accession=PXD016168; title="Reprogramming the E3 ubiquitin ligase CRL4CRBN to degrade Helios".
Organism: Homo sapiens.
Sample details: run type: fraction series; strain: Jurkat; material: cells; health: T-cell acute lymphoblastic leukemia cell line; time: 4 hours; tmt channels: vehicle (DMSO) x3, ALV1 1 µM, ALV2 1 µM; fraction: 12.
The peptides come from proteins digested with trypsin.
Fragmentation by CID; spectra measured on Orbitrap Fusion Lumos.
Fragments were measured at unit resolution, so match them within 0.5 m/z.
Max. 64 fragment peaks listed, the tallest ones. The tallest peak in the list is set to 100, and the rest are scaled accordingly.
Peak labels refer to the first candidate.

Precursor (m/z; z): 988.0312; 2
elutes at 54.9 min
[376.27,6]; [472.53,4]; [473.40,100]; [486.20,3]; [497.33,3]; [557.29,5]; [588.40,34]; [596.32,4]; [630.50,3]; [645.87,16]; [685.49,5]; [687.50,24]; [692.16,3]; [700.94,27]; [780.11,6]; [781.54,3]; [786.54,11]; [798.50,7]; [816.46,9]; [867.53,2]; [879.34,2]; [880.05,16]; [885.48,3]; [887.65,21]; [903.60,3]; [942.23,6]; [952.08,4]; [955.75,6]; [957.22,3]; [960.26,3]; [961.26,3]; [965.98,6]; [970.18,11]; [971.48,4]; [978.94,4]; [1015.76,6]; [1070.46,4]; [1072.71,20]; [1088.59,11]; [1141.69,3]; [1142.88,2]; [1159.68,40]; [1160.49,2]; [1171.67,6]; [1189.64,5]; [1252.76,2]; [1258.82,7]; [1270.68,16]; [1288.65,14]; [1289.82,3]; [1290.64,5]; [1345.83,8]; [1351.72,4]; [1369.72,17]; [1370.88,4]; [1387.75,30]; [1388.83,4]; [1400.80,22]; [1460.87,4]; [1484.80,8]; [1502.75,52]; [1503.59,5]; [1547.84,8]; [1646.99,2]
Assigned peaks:
376.27,y1 +K(+229.16)
473.40,y2 +P
588.40,y3 +D
687.50,y4 +V
786.54,y5 +V
887.65,y6 +T
1015.76,y7 +Q
1072.71,y8 +G
1159.68,y9 +S
1258.82,y10 +V
1345.83,y11 +S
1460.87,y12 +D
1547.84,y13 +S
1646.99,y14 +V
816.46,b8
903.60,b9 +S
1088.59,b11 +GQ
1189.64,b12 +T
1288.65,b13 +V
1387.75,b14 +V
1502.75,b15 +D
1141.69,y9-H2O
497.33,b5-H2O
798.50,b8-H2O
885.48,b9-H2O
1171.67,b12-H2O
1270.68,b13-H2O
1369.72,b14-H2O
1484.80,b15-H2O
1142.88,y9-H2O isotope
1160.49,y9 isotope
1289.82,b13 isotope
1388.83,b14 isotope
1503.59,b15 isotope
Peptide: LSQVSDSVSGQTVVDPK(+229.16) 99%
Molecular formula: C81[13C]4H144N21[15N]O31
Monoisotopic mass: 1974.0472 Da
Mass error: +0.3 ppm
Matched intensity: 72%
Bond coverage: 14 of 16
Protein: Pre-mRNA-processing factor 6 (PRPF6, O94906)
Taxon: Homo sapiens